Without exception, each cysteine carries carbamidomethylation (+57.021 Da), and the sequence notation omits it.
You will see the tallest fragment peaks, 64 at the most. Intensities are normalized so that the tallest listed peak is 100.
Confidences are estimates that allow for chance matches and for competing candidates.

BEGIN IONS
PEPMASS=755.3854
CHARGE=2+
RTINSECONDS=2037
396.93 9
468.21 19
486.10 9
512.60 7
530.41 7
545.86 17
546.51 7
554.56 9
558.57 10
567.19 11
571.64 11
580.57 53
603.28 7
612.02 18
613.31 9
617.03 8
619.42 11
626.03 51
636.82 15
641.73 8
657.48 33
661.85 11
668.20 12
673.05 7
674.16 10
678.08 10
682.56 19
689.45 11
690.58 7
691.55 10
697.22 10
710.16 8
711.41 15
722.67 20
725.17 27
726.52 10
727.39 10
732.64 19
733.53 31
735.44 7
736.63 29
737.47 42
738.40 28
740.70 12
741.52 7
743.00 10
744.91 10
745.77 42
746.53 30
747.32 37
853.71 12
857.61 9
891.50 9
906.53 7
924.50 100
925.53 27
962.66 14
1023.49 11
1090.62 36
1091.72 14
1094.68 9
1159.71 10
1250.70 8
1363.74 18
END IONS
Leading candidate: RYHTVSFAQCIK
Estimated confidence: firm, 99%
Modified residues: only the fixed ones
Precursor mass error: +0.3 ppm
Matched intensity: 25%
Backbone bonds with an ion: 7 of 11
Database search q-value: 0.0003
Source protein: Kinesin-like protein (Tb10.61.1750, Q388B7)
Organism: Trypanosoma brucei
Neutral mass: 1508.756 Da
Residues whose order the peaks leave open: R1-T4, S6-F7
Annotated peaks:
m/z 558.57: b4+
m/z 619.42: y5+
m/z 626.03: b10++
m/z 657.48: b5+
m/z 726.52: b6-H2O+
m/z 727.39: b6-NH3+
m/z 747.32: prec-NH3++
m/z 853.71: y7+
m/z 891.50: b7+
m/z 962.66: b8+
m/z 1090.62: b9+
m/z 1091.72: b9+ iso1
m/z 1250.70: b10+
m/z 1363.74: b11+

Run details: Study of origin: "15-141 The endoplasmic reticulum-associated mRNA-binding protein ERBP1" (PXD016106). Source organism: Trypanosoma brucei. The study characterises the Trypanosoma brucei ER-associated mRNA-binding protein ERBP1. Proteins co-purifying with TAP-tagged ERBP1 from bloodstream-form cells were identified by LC-MS in three independent experiments, with TAP-GFP cell lines as control. Sample details: material: bloodstream-form cells, affinity-purified protein complexes; extract: tandem affinity purification eluate. The protease used was trypsin. Measured on LTQ Orbitrap (CID). Fragment m/z values are accurate only to about 0.5.